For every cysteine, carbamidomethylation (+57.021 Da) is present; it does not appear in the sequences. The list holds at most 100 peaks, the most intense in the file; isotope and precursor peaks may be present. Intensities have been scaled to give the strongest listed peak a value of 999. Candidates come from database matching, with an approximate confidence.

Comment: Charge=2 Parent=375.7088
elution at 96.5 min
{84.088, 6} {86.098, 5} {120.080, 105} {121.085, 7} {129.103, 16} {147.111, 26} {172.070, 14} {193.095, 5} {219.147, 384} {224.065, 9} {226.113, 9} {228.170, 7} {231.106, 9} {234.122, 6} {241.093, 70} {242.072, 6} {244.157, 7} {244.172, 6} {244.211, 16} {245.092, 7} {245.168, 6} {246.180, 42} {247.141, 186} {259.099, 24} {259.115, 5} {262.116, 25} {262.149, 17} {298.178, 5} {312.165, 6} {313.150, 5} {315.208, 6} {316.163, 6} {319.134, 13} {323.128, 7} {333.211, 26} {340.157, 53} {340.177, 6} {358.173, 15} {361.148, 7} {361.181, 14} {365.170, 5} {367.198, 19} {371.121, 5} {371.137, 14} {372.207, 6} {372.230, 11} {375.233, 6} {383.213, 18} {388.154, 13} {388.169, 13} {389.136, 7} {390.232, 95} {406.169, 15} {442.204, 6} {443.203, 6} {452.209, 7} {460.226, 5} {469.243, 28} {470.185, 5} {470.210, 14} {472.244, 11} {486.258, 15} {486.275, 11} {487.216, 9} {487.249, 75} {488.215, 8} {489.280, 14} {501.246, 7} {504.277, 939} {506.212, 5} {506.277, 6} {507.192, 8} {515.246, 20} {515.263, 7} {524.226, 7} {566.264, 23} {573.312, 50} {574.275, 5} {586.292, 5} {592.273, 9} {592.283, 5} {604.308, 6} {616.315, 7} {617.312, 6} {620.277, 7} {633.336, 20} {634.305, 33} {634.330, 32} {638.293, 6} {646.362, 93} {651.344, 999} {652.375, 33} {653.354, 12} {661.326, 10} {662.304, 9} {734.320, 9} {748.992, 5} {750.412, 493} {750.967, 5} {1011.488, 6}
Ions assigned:
147.111: y1 +K
246.180: y2 +V
333.211: y3 +S
390.232: y4 +G
504.277: y5 +N
651.344: y6 +F
247.141: b2 +VF
361.181: b3 +N
604.308: b6 +GSV
228.170: y2-H2O
372.230: y4-H2O
486.275: y5-H2O
487.249: y5-NH3
633.336: y6-H2O
634.330: y6-NH3
586.292: b6-H2O
219.147: a2
367.198: precursor-NH3 2+
750.412: precursor
172.070: int(NG)
234.122: int(FN-CO)
241.093: int(NGS-H2O)
259.099: int(NGS)
262.116: int(FN)
406.169: int(FNGS)
120.080: imm. F
121.085: imm. F M+1
What it could be:
1. VFNGSVK - almost certain
Modified residues: none
Elemental formula: C34H55N9O10
Precursor error: -5.5 ppm
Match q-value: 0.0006
Protein: Large ribosomal subunit assembly factor BipA (bipA, O25225)
Residues: 225-231
Measured neutral mass: 749.403 Da
Order not shown by the fragments: none

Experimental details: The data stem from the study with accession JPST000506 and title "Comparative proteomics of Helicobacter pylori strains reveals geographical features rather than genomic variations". Recorded for this sample: organism: Helicobacter pylori. The peptides come from proteins digested with trypsin.